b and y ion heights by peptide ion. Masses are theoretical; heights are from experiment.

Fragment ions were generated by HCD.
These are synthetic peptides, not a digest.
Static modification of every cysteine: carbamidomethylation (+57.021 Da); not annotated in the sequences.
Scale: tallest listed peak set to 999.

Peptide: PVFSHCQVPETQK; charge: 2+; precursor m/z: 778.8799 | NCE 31
147.113	130	y(1)
197.128	310	b(2)
275.171	110	y(2)
344.197	100	b(3)
376.219	260	y(3)
431.229	60	b(4)
478.226	30	b(8)²⁺
505.262	50	y(4)
563.769	130	y(9)²⁺
568.288	110	b(5)
591.274	30	b(10)²⁺
602.314	999	y(5)
607.285	100	y(10)²⁺
641.798	30	b(11)²⁺
680.819	310	y(11)²⁺
701.383	80	y(6)
728.318	100	b(6)
730.354	100	y(12)²⁺
829.441	60	y(7)
856.377	270	b(7)
955.445	789	b(8)
989.472	230	y(8)
1126.531	140	y(9)
1181.541	120	b(10)
1213.563	150	y(10)
1282.589	70	b(11)
1360.631	120	y(11)

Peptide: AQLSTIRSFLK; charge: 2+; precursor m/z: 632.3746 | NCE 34
147.113	230	y(1)
200.103	999	b(2)
260.197	100	y(2)
313.187	100	b(3)
400.219	20	b(4)
407.265	20	y(3)
476.285	50	y(8)²⁺
494.297	40	y(4)
532.827	150	y(9)²⁺
596.856	70	y(10)²⁺
614.351	20	b(6)
650.398	90	y(5)
763.482	100	y(6)
770.452	30	b(7)
857.484	60	b(8)
864.530	240	y(7)
951.562	969	y(8)
1004.552	150	b(9)
1064.646	949	y(9)
1117.636	130	b(10)

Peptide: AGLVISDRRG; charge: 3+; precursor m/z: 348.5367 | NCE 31
129.066	70	b(2)
194.624	450	y(3)²⁺
232.140	40	y(2)
242.150	30	b(3)
252.138	10	y(4)²⁺
295.654	70	y(5)²⁺
352.196	420	y(6)²⁺
388.242	160	y(3)
401.730	779	y(7)²⁺
458.272	420	y(8)²⁺
486.783	999	y(9)²⁺
590.300	30	y(5)
703.385	40	y(6)
802.453	10	y(7)

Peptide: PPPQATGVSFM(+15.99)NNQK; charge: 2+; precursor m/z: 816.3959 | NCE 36
147.113	328	y(1)
195.113	507	b(2)
275.171	239	y(2)
389.214	343	y(3)
420.224	253	b(4)
491.261	224	b(5)
503.257	403	y(4)
592.309	179	b(6)
649.330	45	b(7)
650.293	179	y(5)
670.817	30	y(12)²⁺
719.343	313	y(13)²⁺
748.399	388	b(8)
767.870	999	y(14)²⁺
797.361	134	y(6)
835.431	194	b(9)
884.393	432	y(7)
982.499	194	b(10)
983.461	134	y(8)
1040.483	268	y(9)
1129.535	30	b(11)
1141.531	239	y(10)
1212.568	313	y(11)
1243.578	45	b(12)
1340.626	45	y(12)
1357.620	45	b(13)
1437.679	149	y(13)

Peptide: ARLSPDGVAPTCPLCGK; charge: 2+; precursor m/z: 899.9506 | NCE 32
147.113	140	y(1)
204.134	290	y(2)
228.146	40	b(2)
364.165	829	y(3)
398.719	30	b(8)²⁺
428.262	100	b(4)
434.238	30	b(9)²⁺
477.249	60	y(4)
574.302	759	y(5)
613.303	50	b(12)²⁺
640.341	679	b(6)
661.830	40	b(13)²⁺
686.323	20	y(13)²⁺
697.363	90	b(7)
734.332	150	y(6)
796.431	320	b(8)
798.387	30	b(15)²⁺
826.898	40	b(16)²⁺
835.380	70	y(7)
867.468	999	b(9)
932.433	450	y(8)
1003.470	200	y(9)
1065.569	160	b(11)
1159.560	170	y(11)
1225.599	490	b(12)
1371.640	60	y(13)
1435.736	260	b(14)
1571.756	30	y(15)
1595.767	70	b(15)
1652.788	50	b(16)

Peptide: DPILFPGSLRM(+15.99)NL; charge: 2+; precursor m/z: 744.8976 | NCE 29
213.087	140	b(2)
326.171	799	b(3)
439.255	579	b(4)
452.239	140	y(8)²⁺
525.774	70	y(9)²⁺
549.281	20	y(4)
586.324	300	b(5)
662.365	10	y(5)
687.384	10	y(12)²⁺
749.397	20	y(6)
806.419	50	y(7)
903.472	999	y(8)
1050.540	420	y(9)
1163.624	150	y(10)
1276.708	10	y(11)

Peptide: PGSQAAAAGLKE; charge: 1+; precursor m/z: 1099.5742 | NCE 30
155.081	30	b(2)
242.114	160	b(3)
276.155	210	y(2)
370.172	669	b(4)
389.239	30	y(3)
441.209	619	b(5)
446.261	140	y(4)
512.246	819	b(6)
517.298	370	y(5)
583.283	999	b(7)
588.335	559	y(6)
654.321	779	b(8)
659.372	470	y(7)
711.342	589	b(9)
730.409	320	y(8)
824.426	669	b(10)
858.468	40	y(9)
945.500	130	y(10)
952.521	559	b(11)
1002.521	130	y(11)

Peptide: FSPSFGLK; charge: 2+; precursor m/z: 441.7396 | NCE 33
147.113	170	y(1)
235.108	220	b(2)
260.197	60	y(2)
317.218	210	y(3)
324.689	509	y(6)²⁺
332.160	30	b(3)
368.205	20	y(7)²⁺
464.287	300	y(4)
551.319	519	y(5)
648.372	999	y(6)
735.404	220	y(7)

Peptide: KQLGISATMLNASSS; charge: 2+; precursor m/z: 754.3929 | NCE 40
106.050	250	y(1)
193.082	899	y(2)
257.161	316	b(2)
280.114	117	y(3)
349.713	33	b(7)²⁺
370.245	400	b(3)
400.237	133	b(8)²⁺
427.266	233	b(4)
465.758	33	b(9)²⁺
540.350	699	b(5)
614.840	50	b(12)²⁺
627.382	200	b(6)
698.420	383	b(7)
799.467	866	b(8)
930.508	999	b(9)
1043.592	216	b(10)
1157.635	50	b(11)

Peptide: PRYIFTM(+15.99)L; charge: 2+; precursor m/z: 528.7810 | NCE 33
132.102	373	y(1)
254.161	226	b(2)
265.658	27	b(4)²⁺
279.137	533	y(2)
339.192	67	b(5)²⁺
380.185	160	y(3)
389.716	133	b(6)²⁺
417.224	186	b(3)
463.234	133	b(7)²⁺
527.253	27	y(4)
530.309	613	b(4)
677.377	999	b(5)
778.425	853	b(6)
925.460	373	b(7)
959.502	13	y(7)

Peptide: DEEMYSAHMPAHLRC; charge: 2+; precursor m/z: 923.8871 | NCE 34
179.048	350	y(1)
245.077	999	b(2)
335.150	90	y(2)
374.119	979	b(3)
448.234	70	y(3)
505.160	120	b(4)
585.293	100	y(4)
656.330	60	y(5)
753.382	769	y(6)
884.423	210	y(7)

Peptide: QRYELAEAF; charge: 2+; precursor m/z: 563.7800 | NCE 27
166.086	739	y(1)
237.123	480	y(2)
285.167	20	b(2)
345.682	60	b(5)²⁺
366.166	30	y(3)
381.201	130	b(6)²⁺
445.722	300	b(7)²⁺
481.241	70	b(8)²⁺
577.273	110	b(4)
690.357	260	b(5)
761.394	450	b(6)
890.437	999	b(7)
961.474	509	b(8)